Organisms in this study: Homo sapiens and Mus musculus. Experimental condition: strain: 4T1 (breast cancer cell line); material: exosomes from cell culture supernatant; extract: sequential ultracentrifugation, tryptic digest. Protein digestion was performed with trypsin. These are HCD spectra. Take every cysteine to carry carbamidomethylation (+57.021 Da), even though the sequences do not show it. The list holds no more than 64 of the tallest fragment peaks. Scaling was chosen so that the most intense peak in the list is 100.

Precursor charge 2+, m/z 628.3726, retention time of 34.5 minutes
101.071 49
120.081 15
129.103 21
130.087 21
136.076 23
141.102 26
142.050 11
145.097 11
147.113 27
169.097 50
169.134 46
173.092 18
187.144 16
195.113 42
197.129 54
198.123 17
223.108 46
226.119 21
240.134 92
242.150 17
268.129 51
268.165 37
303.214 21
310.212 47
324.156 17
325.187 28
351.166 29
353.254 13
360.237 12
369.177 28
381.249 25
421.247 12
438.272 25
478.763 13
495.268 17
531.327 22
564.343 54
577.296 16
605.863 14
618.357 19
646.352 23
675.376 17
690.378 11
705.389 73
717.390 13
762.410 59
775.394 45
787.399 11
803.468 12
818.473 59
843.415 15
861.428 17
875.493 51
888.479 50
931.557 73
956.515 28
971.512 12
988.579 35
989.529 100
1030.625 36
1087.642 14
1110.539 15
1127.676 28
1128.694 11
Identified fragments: none
Call: no reliable match
Measured neutral mass: 1254.731 Da